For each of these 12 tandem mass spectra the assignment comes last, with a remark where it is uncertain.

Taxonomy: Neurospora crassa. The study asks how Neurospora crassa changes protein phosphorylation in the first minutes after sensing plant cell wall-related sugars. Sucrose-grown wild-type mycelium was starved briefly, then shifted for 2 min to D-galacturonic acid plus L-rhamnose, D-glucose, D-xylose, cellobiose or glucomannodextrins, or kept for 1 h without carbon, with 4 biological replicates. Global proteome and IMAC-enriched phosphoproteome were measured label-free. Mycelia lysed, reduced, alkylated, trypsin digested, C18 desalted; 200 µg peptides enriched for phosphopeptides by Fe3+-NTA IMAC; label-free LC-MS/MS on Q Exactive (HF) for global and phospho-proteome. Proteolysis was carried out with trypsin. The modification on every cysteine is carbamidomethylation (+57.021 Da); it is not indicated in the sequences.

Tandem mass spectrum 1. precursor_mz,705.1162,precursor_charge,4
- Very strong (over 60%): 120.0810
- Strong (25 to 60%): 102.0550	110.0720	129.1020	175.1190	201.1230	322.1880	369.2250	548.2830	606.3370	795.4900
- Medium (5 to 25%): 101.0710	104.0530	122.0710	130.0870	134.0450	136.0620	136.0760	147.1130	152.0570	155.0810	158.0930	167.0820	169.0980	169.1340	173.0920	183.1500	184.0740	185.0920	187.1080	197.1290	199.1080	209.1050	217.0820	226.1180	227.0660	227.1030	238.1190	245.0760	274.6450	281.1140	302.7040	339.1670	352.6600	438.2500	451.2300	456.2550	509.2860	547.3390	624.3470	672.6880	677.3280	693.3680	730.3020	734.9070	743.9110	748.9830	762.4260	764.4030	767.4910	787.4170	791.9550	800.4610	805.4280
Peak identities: 175.1190 -> y1, 369.2250 -> y3, 352.6600 -> y6^2, 795.4900 -> b7, 743.9110 -> b14^2, 158.0930 -> y1-NH3, 438.2500 -> y4-H3PO4, 509.2860 -> y5-H3PO4, 606.3370 -> y6-H3PO4, 693.3680 -> y7-H3PO4, 764.4030 -> y8-H3PO4, 734.9070 -> b14-H2O^2, 767.4910 -> a7, 101.0710 -> Q immonium, 110.0720 -> H immonium
Sequences that fit:
1. KRPQVSVPPSVSHSIPSATASPAS(+79.97)PPR | 0.85

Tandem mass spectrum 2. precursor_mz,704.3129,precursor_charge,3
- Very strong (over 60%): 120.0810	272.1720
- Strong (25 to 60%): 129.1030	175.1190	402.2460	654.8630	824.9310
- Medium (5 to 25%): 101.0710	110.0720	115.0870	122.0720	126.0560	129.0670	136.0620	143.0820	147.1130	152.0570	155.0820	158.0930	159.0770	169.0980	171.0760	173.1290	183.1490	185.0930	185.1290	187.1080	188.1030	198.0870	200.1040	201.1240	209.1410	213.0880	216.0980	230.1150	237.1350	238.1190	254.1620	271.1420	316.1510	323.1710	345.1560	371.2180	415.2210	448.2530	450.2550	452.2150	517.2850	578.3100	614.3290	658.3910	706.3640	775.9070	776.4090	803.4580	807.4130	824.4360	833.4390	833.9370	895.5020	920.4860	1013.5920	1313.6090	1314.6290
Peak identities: 175.1190 -> y1, 578.3100 -> y4, 706.3640 -> y5, 807.4130 -> y6, 101.0710 -> a1, 158.0930 -> a2, 120.0810 -> F immonium
Sequences that fit:
1. QGS(+79.97)LTGES(+79.97)LSALTQQFQR | 0.20
2. QGS(+79.97)LTGESLS(+79.97)ALTQQFQR | 0.20
3. QGSLT(+79.97)GES(+79.97)LSALTQQFQR | 0.15
4. QGSLT(+79.97)GESLS(+79.97)ALTQQFQR | 0.15
Too few site-determining ions to place the modification firmly.

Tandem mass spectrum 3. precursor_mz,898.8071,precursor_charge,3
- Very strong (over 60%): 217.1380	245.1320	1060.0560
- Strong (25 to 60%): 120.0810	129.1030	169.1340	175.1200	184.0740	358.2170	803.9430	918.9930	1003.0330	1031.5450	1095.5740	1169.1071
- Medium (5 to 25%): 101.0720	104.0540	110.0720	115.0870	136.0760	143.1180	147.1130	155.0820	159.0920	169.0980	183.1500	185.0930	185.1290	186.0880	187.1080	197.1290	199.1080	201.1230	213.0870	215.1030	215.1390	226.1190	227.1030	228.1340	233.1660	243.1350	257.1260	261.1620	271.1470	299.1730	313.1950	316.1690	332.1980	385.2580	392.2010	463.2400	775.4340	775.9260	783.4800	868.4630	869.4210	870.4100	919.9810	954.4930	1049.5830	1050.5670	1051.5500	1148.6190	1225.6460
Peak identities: 175.1200 -> y1, 385.2580 -> y3, 783.4800 -> y6, 775.4340 -> y14^2, 803.9430 -> y15^2, 868.4630 -> y16^2, 918.9930 -> y17^2, 1003.0330 -> y19^2, 1031.5450 -> y20^2, 1060.0560 -> y21^2, 1095.5740 -> y22^2, 1169.1071 -> y23^2, 1225.6460 -> y24^2, 245.1320 -> b2, 358.2170 -> b3, 1049.5830 -> y9-NH3, 1051.5500 -> y21-NH3^2, 217.1380 -> a2, 155.0820 -> GP internal, 169.0980 -> PA internal, 186.0880 -> AGG internal, 199.1080 -> PE-CO internal, 215.1390 -> EL-CO internal, 226.1190 -> GPA internal, 227.1030 -> PE internal, 233.1660 -> LF-CO internal, 243.1350 -> EL internal, 261.1620 -> LF internal, 332.1980 -> LFA internal, 392.2010 -> MLF internal, 463.2400 -> MLFA internal, 104.0540 -> M immonium, 120.0810 -> F immonium
Sequences that fit:
1. IMLFAGGPATEGPGMVVGPELREPIR | 0.99

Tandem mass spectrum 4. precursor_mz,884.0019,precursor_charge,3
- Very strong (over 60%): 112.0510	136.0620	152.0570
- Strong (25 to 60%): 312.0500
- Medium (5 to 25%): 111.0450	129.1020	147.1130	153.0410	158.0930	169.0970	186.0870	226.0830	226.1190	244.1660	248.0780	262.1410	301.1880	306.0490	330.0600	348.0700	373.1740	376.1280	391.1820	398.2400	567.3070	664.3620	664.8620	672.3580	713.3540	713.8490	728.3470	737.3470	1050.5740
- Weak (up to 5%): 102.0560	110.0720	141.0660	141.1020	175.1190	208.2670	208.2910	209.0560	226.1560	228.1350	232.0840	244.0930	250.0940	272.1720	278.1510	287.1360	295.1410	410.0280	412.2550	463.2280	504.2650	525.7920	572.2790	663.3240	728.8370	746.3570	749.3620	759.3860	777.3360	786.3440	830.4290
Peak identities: 147.1130 -> y1, 301.1880 -> y3, 398.2400 -> y4, 228.1350 -> b2, 129.1020 -> y1-H2O, 102.0560 -> E immonium
Sequences that fit:
1. VQDAEATETVSDADDT(+79.97)DS(+79.97)GNAPPGK | 0.15
2. VQDAEATETVS(+79.97)DADDTDS(+79.97)GNAPPGK | 0.10
3. VQDAEAT(+79.97)ETVSDADDTDS(+79.97)GNAPPGK | 0.10
4. VQDAEATET(+79.97)VSDADDTDS(+79.97)GNAPPGK | 0.10
Too few site-determining ions to place the modification firmly.

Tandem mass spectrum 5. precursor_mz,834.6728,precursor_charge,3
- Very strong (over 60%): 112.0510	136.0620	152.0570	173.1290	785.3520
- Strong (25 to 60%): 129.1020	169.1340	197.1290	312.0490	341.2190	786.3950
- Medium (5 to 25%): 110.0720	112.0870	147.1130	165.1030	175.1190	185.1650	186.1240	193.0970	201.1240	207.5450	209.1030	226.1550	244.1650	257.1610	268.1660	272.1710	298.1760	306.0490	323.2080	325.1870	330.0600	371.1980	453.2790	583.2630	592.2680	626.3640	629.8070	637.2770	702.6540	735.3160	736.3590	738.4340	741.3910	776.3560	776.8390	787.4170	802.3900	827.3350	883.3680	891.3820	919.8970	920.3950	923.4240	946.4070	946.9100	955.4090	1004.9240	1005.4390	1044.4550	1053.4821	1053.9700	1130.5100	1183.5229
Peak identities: 147.1130 -> y1, 244.1650 -> y2, 341.2190 -> y3, 626.3640 -> y5, 741.3910 -> y6, 371.1980 -> y6^2, 201.1240 -> b2, 298.1760 -> b3, 129.1020 -> y1-H2O, 226.1550 -> y2-H2O, 323.2080 -> y3-H2O, 1183.5229 -> y10-H3PO4, 592.2680 -> y10-H3PO4^2, 173.1290 -> a2, 112.0870 -> R-NH3 immonium
Sequences that fit:
1. SLPVAGKGGDS(+79.97)GDES(+79.97)EDDREPPK | 0.90

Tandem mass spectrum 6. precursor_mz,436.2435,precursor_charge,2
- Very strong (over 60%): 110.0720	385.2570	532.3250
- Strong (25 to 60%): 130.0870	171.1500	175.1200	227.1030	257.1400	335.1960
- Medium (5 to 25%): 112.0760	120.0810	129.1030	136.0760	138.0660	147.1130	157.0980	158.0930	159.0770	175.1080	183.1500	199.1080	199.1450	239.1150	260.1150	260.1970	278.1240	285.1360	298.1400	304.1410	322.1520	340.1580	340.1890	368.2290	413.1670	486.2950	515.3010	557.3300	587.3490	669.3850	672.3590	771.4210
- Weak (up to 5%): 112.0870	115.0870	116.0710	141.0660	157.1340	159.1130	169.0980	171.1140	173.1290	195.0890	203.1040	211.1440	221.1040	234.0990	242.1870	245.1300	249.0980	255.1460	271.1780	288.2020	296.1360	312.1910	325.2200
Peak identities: 175.1200 -> y1, 288.2020 -> y2, 385.2570 -> y3, 532.3250 -> y4, 669.3850 -> y5, 335.1960 -> y5^2, 203.1040 -> b2, 340.1580 -> b3, 158.0930 -> y1-NH3, 271.1780 -> y2-NH3, 368.2290 -> y3-NH3, 515.3010 -> y4-NH3, 322.1520 -> b3-H2O, 175.1080 -> a2, 183.1500 -> PL-CO internal, 211.1440 -> PL internal, 221.1040 -> TH-H2O internal, 239.1150 -> TH internal, 245.1300 -> FP internal, 257.1400 -> HF-CO internal, 285.1360 -> HF internal, 110.0720 -> H immonium, 112.0870 -> R-NH3 immonium, 120.0810 -> F immonium
Sequences that fit:
1. TTHFPLR | 0.99

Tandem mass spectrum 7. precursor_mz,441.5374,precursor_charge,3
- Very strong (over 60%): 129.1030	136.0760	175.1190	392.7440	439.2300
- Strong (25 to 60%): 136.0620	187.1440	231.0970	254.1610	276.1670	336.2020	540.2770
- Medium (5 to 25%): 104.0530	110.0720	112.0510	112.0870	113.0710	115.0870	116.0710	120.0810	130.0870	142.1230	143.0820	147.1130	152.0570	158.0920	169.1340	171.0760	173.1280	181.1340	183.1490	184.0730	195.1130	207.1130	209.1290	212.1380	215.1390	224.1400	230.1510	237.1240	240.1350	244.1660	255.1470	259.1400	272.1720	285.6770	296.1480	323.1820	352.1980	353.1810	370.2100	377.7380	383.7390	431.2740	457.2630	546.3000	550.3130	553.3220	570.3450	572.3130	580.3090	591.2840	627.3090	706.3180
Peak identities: 175.1190 -> y1, 276.1670 -> y2, 439.2300 -> y3, 540.2770 -> y4, 627.3090 -> y5, 230.1510 -> b2, 158.0920 -> y1-NH3, 259.1400 -> y2-NH3, 212.1380 -> b2-H2O, 370.2100 -> b4-H3PO4, 112.0870 -> R-NH3 immonium, 136.0760 -> Y immonium
Sequences that fit:
1. KTS(+79.97)ALDSTYTR | 0.85
2. KT(+79.97)SALDSTYTR | 0.10
3. KTSALDS(+79.97)TYTR | 0.05
Too few site-determining ions to place the modification firmly.

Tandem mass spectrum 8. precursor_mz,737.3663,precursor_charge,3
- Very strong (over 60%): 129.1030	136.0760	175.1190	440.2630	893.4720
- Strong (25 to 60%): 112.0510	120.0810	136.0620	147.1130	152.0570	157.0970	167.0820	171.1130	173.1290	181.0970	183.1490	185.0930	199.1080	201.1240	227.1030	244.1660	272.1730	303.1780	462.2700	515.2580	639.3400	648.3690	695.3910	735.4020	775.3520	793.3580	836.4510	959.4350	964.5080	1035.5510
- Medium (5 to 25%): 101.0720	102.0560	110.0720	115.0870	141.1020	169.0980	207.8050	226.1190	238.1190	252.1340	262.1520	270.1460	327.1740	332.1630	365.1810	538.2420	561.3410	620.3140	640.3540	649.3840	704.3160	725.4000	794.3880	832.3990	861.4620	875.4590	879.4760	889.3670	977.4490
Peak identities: 175.1190 -> y1, 262.1520 -> y2, 462.2700 -> y4, 561.3410 -> y5, 648.3690 -> y6, 735.4020 -> y7, 836.4510 -> y8, 893.4720 -> y9, 964.5080 -> y10, 1035.5510 -> y11, 538.2420 -> b4, 793.3580 -> b7, 977.4490 -> b9, 875.4590 -> y9-H2O, 440.2630 -> b4-H3PO4, 704.3160 -> b6-H2O, 695.3910 -> b7-H3PO4, 775.3520 -> b7-H2O, 879.4760 -> b9-H3PO4, 959.4350 -> b9-H2O, 252.1340 -> PTA-H2O internal, 270.1460 -> PTA internal
Sequences that fit:
1. RTS(+79.97)LPSAPSPTAAGTSSVSLSR | 0.55
2. RT(+79.97)SLPSAPSPTAAGTSSVSLSR | 0.40
Too few site-determining ions to place the modification firmly.

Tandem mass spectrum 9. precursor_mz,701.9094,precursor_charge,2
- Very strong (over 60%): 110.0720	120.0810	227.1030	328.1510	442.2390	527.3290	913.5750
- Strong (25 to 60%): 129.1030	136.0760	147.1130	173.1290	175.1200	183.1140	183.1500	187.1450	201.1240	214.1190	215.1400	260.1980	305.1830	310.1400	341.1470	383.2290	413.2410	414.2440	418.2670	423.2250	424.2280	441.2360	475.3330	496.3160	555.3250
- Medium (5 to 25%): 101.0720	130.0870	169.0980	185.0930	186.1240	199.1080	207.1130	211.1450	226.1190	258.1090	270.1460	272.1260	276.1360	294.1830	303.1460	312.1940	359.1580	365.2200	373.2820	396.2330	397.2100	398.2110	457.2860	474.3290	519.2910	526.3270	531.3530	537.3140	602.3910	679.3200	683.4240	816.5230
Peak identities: 147.1130 -> y1, 305.1830 -> y3, 418.2670 -> y4, 531.3530 -> y5, 602.3910 -> y6, 816.5230 -> y8, 913.5750 -> y9, 457.2860 -> y9^2, 201.1240 -> b2, 129.1030 -> y1-H2O, 130.0870 -> y1-NH3, 183.1140 -> b2-H2O, 270.1460 -> b3-H2O, 173.1290 -> a2, 294.1830 -> TPI-H2O internal, 312.1940 -> TPI internal, 383.2290 -> PITA internal, 413.2410 -> TTPI internal, 496.3160 -> PITAL internal
Sequences that fit:
1. ISSTTPITALIGTK | 0.99

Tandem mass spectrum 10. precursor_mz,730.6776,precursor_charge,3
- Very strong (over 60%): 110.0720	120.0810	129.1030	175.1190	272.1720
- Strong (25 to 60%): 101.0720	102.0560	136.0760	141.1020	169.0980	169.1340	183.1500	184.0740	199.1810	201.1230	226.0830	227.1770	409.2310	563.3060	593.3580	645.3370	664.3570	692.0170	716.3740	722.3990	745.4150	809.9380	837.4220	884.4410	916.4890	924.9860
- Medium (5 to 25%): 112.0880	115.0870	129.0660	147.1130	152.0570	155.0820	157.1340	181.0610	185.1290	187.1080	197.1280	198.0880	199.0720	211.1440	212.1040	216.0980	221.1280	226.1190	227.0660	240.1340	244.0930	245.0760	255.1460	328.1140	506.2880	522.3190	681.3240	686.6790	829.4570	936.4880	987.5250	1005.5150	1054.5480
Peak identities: 175.1190 -> y1, 272.1720 -> y2, 409.2310 -> y3, 522.3190 -> y4, 593.3580 -> y5, 722.3990 -> y6, 837.4220 -> y7, 936.4880 -> y8, 244.0930 -> b2, 255.1460 -> y2-NH3, 1005.5150 -> y9-H3PO4, 745.4150 -> y13-H3PO4^2, 809.9380 -> y14-H3PO4^2, 924.9860 -> y16-H3PO4^2, 226.0830 -> b2-H2O, 227.0660 -> b2-NH3, 328.1140 -> b3-NH3, 101.0720 -> a1, 216.0980 -> a2, 102.0560 -> E immonium, 110.0720 -> H immonium, 112.0880 -> R-NH3 immonium
Sequences that fit:
1. QDTEETVRKS(+79.97)VDEALHPR | 0.85
2. QDTEET(+79.97)VRKSVDEALHPR | 0.15
Too few site-determining ions to place the modification firmly.

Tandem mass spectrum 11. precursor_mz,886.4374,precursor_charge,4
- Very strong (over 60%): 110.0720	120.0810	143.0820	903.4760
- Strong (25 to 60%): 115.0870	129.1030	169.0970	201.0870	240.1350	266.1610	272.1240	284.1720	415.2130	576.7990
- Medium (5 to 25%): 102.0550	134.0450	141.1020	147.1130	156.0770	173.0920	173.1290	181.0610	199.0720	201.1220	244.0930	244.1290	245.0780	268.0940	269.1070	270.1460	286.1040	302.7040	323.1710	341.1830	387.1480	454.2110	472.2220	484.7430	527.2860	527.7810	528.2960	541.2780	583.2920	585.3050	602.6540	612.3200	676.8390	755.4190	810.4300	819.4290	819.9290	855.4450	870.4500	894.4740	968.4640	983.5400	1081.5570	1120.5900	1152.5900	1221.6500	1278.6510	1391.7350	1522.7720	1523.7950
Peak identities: 147.1130 -> y1, 284.1720 -> y2, 415.2130 -> y3, 528.2960 -> y4, 755.4190 -> y6, 870.4500 -> y7, 983.5400 -> y8, 1120.5900 -> y9, 1221.6500 -> y10, 819.4290 -> y14^2, 903.4760 -> y16^2, 602.6540 -> y16^3, 143.0820 -> b2, 272.1240 -> b3, 387.1480 -> b4, 129.1030 -> y1-H2O, 266.1610 -> y2-H2O, 810.4300 -> y14-H2O^2, 894.4740 -> y16-H2O^2, 968.4640 -> b10-H3PO4, 484.7430 -> b10-H3PO4^2, 1081.5570 -> b11-H3PO4, 541.2780 -> b11-H3PO4^2, 1152.5900 -> b12-H3PO4, 576.7990 -> b12-H3PO4^2, 612.3200 -> b13-H3PO4^2, 676.8390 -> b14-H3PO4^2, 115.0870 -> a2, 244.1290 -> a3, 141.1020 -> PA-CO internal, 169.0970 -> PA internal, 173.0920 -> AT internal, 173.1290 -> SI-CO internal, 201.0870 -> AE internal, 201.1220 -> SI internal, 240.1350 -> PAA internal, 245.0780 -> ED internal, 269.1070 -> MH internal, 341.1830 -> PAAT internal, 472.2220 -> PAATM internal, 585.3050 -> PAATML internal, 102.0550 -> E immonium, 110.0720 -> H immonium, 819.9290 -> y14^2 13C
Sequences that fit:
1. AAEDGVDKLS(+79.97)IAAESSIPAATMLTHLDNIIMHK | 0.99

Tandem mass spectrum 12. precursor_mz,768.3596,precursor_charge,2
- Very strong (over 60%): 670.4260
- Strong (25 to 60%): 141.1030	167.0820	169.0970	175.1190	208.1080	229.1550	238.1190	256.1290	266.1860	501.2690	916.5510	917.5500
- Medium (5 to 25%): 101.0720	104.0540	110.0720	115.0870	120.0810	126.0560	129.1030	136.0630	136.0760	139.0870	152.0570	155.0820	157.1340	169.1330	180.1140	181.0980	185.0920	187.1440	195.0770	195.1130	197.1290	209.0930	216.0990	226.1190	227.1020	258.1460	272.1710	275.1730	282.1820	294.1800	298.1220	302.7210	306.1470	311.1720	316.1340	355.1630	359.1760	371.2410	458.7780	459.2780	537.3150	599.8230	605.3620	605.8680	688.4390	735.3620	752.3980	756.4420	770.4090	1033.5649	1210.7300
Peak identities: 275.1730 -> y2, 501.2690 -> y4, 169.0970 -> b2, 256.1290 -> b3, 129.1030 -> y1-H2O, 258.1460 -> y2-NH3, 770.4090 -> y7-H3PO4, 238.1190 -> b3-H2O, 141.1030 -> a2, 101.0720 -> Q immonium, 104.0540 -> M immonium
Sequences that fit:
1. APSMPALS(+79.97)SLPEQK | 0.60
2. APSMPALSS(+79.97)LPEQK | 0.25
Too few site-determining ions to place the modification firmly.